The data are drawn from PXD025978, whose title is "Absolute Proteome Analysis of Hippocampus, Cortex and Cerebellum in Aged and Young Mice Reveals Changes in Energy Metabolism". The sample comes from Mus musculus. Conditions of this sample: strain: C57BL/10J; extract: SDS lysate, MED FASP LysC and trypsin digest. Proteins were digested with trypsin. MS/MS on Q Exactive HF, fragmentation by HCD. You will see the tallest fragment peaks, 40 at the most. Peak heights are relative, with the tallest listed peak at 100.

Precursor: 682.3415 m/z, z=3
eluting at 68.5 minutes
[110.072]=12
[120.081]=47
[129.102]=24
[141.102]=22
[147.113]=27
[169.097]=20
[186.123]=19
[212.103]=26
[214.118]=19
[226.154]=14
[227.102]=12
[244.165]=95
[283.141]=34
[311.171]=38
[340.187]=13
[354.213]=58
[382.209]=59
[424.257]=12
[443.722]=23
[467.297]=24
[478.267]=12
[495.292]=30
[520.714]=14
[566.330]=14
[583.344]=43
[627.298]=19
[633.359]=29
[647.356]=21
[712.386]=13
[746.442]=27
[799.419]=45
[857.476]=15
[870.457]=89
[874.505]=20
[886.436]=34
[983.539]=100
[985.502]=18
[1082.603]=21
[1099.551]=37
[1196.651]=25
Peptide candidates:
- FPENMGHGSTIQLSANTLK (0.60)
Matched peaks: F immonium (120.08) | y6+ (633.36) | y7+ (746.44) | y1+ (147.11) | y1-H2O+ (129.10) | y8+ (874.51) | y8-NH3+ (857.48) | b10-H2O++ (520.71) | H immonium (110.07)
Probably mixed in: APNVLASEPEIPK, charge 2, m/z 682.88; its peaks: b2+ (169.10) | y2+ (244.17) | b3+ (283.14) | b4+ (382.21) | b5+ (495.29) | b6+ (566.33) | y5+ (583.34) | y6+ (712.39) | y7+ (799.42) | y8+ (870.46) | y9+ (983.54) | y10+ (1082.60) | y11+ (1196.65)